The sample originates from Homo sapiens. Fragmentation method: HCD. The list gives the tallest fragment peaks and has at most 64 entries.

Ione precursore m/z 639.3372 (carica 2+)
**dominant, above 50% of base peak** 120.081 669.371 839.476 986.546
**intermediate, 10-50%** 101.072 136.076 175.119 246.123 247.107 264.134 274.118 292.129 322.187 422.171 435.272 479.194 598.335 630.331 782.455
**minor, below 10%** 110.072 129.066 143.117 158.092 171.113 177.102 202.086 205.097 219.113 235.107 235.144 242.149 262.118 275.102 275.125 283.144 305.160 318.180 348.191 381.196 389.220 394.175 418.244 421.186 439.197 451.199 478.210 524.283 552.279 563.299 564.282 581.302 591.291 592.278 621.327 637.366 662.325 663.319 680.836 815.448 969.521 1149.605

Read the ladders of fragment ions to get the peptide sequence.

The 2+ precursor at m/z 639.3372 corresponds to a neutral mass of 1276.660 Da.

The y ladder begins at 19.018 (water plus a proton) and is read from the C-terminus:
y1 175.119: +156.101 = R
y2 322.187: +147.068 = F
y3 435.272: +113.085 = L/I
y4 598.335: +163.063 = Y
y5 669.371: +71.036 = A
y6 782.455: +113.084 = L/I
y7 839.476: +57.021 = G
y8 986.546: +147.070 = F
y9 1149.605: +163.059 = Y
Last y -> MH+ (whole peptide): 128.06 = Q

From a start of one proton (1.007), the b ions read from the N-terminal end:
b2 292.129: +291.122 = perhaps Q + Y (order unknown)
b3 439.197: +147.068 = F

The matching peptide is QYFGLAYLFR; 1276.660 Da is its calculated mass. Telling L from I takes more than these masses.

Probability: 0.99
What each peak is:
mz,ion
101.072,a(1)
120.081,imm(F)
136.076,imm(Y)
143.117,internal GL-CO
158.092,y(1)-NH3
171.113,internal GL
175.119,y(1)
177.102,internal FG-CO
205.097,internal FG
235.107,internal AY
242.149,internal GLA
264.134,a(2)
274.118,b(2)-H2O
275.102,b(2)-NH3
292.129,b(2)
305.160,y(2)-NH3
318.180,internal FGL
322.187,y(2)
348.191,internal LAY
389.220,internal FGLA
418.244,y(3)-NH3
421.186,b(3)-H2O
422.171,b(3)-NH3
435.272,y(3)
439.197,b(3)
478.210,b(4)-H2O
479.194,b(4)-NH3
581.302,y(4)-NH3
591.291,b(5)-H2O
592.278,b(5)-NH3
598.335,y(4)
630.331,precursor-H2O^2+
662.325,b(6)-H2O
663.319,b(6)-NH3
669.371,y(5)
782.455,y(6)
839.476,y(7)
969.521,y(8)-NH3
986.546,y(8)
1149.605,y(9)